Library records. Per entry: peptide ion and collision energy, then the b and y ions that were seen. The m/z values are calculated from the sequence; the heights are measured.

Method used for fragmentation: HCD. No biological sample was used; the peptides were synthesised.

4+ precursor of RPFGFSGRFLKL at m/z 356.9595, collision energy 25
m/z 254.161; I 100; ion b2 | m/z 458.251; I 58; ion b4 | m/z 410.756; I 50; ion y7++
m/z 512.801; I 34; ion y9++ | m/z 401.230; I 24; ion b3 | m/z 260.197; I 19; ion y2
m/z 132.102; I 19; ion y1 | m/z 484.290; I 18; ion y8++ | m/z 367.240; I 14; ion y6++
m/z 820.504; I 12; ion y7 | m/z 733.472; I 11; ion y6

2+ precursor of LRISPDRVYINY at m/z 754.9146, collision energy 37
m/z 682.388; I 100; ion b6 | m/z 827.441; I 78; ion y6 | m/z 1239.637; I 73; ion y10
m/z 1126.553; I 66; ion y9 | m/z 419.748; I 62; ion b7++ | m/z 270.192; I 51; ion b2
m/z 664.378; I 44; ion b11++ | m/z 1039.521; I 42; ion y8 | m/z 470.309; I 39; ion b4
m/z 550.814; I 35; ion b9++ | m/z 296.124; I 34; ion y2 | m/z 182.081; I 30; ion y1
m/z 607.356; I 22; ion b10++ | m/z 698.373; I 13; ion y11++ | m/z 383.277; I 8; ion b3
m/z 469.283; I 7; ion b8++

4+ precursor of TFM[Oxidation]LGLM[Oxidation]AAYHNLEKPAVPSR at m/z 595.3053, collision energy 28
m/z 626.362; I 100; ion y6 | m/z 710.699; I 98; ion y19+++ | m/z 623.993; I 81; ion y17+++
m/z 661.688; I 74; ion y18+++ | m/z 313.685; I 58; ion y6++ | m/z 776.915; I 51; ion y14++
m/z 249.123; I 50; ion b2 | m/z 705.878; I 38; ion y12++ | m/z 850.433; I 38; ion y15++
m/z 359.204; I 36; ion y3 | m/z 396.159; I 31; ion b3 | m/z 935.486; I 30; ion y17++
m/z 741.397; I 29; ion y13++ | m/z 567.291; I 23; ion y15+++ | m/z 604.986; I 14; ion y16+++
m/z 458.272; I 12; ion y4 | m/z 377.732; I 11; ion y7++ | m/z 529.309; I 11; ion y5
m/z 555.817; I 11; ion y10++ | m/z 754.457; I 9; ion y7 | m/z 679.348; I 9; ion b6
m/z 906.975; I 9; ion y16++ | m/z 175.119; I 6; ion y1 | m/z 509.243; I 3; ion b4
m/z 759.722; I 3; ion y20+++ | m/z 180.106; I 3; ion y3++ | m/z 566.264; I 3; ion b5
m/z 883.500; I 3; ion y8 | m/z 1110.627; I 2; ion y10 | m/z 518.279; I 2; ion y14+++
m/z 996.584; I 2; ion y9 | m/z 416.567; I 2; ion y11+++ | m/z 470.921; I 2; ion y12+++
m/z 442.253; I 2; ion y8++ | m/z 494.600; I 2; ion y13+++

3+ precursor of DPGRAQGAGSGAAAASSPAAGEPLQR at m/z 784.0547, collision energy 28
m/z 938.505; I 100; ion y9 | m/z 469.756; I 47; ion y9++ | m/z 584.279; I 45; ion b14++
m/z 548.760; I 38; ion b13++ | m/z 1112.569; I 29; ion y11 | m/z 699.378; I 25; ion y6
m/z 1025.537; I 23; ion y10 | m/z 619.797; I 21; ion b15++ | m/z 513.242; I 17; ion b12++
m/z 770.416; I 16; ion y7 | m/z 1183.607; I 13; ion y12 | m/z 841.453; I 13; ion y8
m/z 1412.651; I 11; ion b17 | m/z 706.829; I 8; ion b17++ | m/z 663.313; I 8; ion b16++
m/z 1096.513; I 6; ion b13 | m/z 1325.619; I 6; ion b16 | m/z 1254.644; I 5; ion y13
m/z 1238.587; I 4; ion b15 | m/z 477.723; I 4; ion b11++ | m/z 1167.550; I 4; ion b14
m/z 642.357; I 4; ion y5 | m/z 897.417; I 3; ion b10 | m/z 826.393; I 3; ion b20++
m/z 175.119; I 3; ion y1 | m/z 753.364; I 3; ion b8 | m/z 449.212; I 2; ion b10++

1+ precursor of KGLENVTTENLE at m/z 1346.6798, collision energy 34
m/z 641.362; I 100; ion b6 | m/z 742.409; I 49; ion b7 | m/z 972.500; I 48; ion b9
m/z 1086.543; I 36; ion b10 | m/z 428.250; I 34; ion b4 | m/z 1199.627; I 31; ion b11
m/z 843.457; I 30; ion b8 | m/z 542.293; I 28; ion b5 | m/z 299.208; I 11; ion b3
m/z 186.124; I 7; ion b2 | m/z 919.437; I 5; ion y8 | m/z 375.187; I 2; ion y3
m/z 504.230; I 2; ion y4 | m/z 605.278; I 2; ion y5 | m/z 261.145; I 2; ion y2
m/z 1218.585; I 2; ion y11

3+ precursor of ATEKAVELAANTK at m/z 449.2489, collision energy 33
m/z 504.278; I 100; ion y5 | m/z 433.241; I 64; ion y4 | m/z 248.160; I 34; ion y2
m/z 617.362; I 32; ion y6 | m/z 362.203; I 32; ion y3 | m/z 729.378; I 25; ion b7
m/z 501.267; I 25; ion b5 | m/z 600.335; I 20; ion b6 | m/z 173.092; I 18; ion b2
m/z 430.230; I 14; ion b4 | m/z 746.404; I 14; ion y7 | m/z 147.113; I 14; ion y1
m/z 916.510; I 10; ion y9 | m/z 522.806; I 8; ion y10++ | m/z 845.473; I 8; ion y8
m/z 252.642; I 5; ion y5++ | m/z 309.184; I 4; ion y6++ | m/z 842.462; I 3; ion b8
m/z 637.851; I 3; ion y12++ | m/z 302.135; I 2; ion b3 | m/z 587.327; I 2; ion y11++
m/z 1044.605; I 1; ion y10 | m/z 913.499; I 1; ion b9 | m/z 300.671; I 1; ion b6++
m/z 217.124; I 1; ion y4++ | m/z 457.253; I 1; ion b9++ | m/z 421.735; I 1; ion b8++

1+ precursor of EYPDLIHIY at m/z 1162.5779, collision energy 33
m/z 432.224; I 100; ion y3 | m/z 868.420; I 77; ion b7 | m/z 618.277; I 43; ion b5
m/z 731.361; I 35; ion b6 | m/z 981.504; I 30; ion b8 | m/z 870.472; I 21; ion y7
m/z 545.308; I 11; ion y4 | m/z 293.113; I 10; ion b2 | m/z 295.165; I 9; ion y2
m/z 505.193; I 8; ion b4 | m/z 658.392; I 7; ion y5 | m/z 1033.535; I 3; ion y8

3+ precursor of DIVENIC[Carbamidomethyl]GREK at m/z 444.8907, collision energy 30
m/z 552.777; I 100; ion y9++ | m/z 649.309; I 66; ion y5 | m/z 229.118; I 52; ion b2
m/z 876.436; I 39; ion y7 | m/z 503.243; I 36; ion y8++ | m/z 438.721; I 27; ion y7++
m/z 489.278; I 23; ion y4 | m/z 762.393; I 21; ion y6 | m/z 147.113; I 11; ion y1
m/z 1005.478; I 9; ion y8 | m/z 381.700; I 7; ion y6++ | m/z 325.158; I 5; ion y5++
m/z 609.319; I 1; ion y10++

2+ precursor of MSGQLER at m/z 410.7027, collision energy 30
m/z 689.358; I 100; ion y6 | m/z 175.119; I 79; ion y1 | m/z 602.326; I 49; ion y5
m/z 417.246; I 11; ion y3 | m/z 219.080; I 4; ion b2

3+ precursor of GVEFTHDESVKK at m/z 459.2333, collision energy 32
m/z 610.301; I 100; ion y10++ | m/z 147.113; I 99; ion y1 | m/z 157.097; I 80; ion b2
m/z 421.722; I 61; ion y7++ | m/z 545.780; I 55; ion y9++ | m/z 472.246; I 46; ion y8++
m/z 705.378; I 44; ion y6 | m/z 275.208; I 42; ion y2 | m/z 842.437; I 34; ion y7
m/z 943.484; I 27; ion y8 | m/z 590.351; I 15; ion y5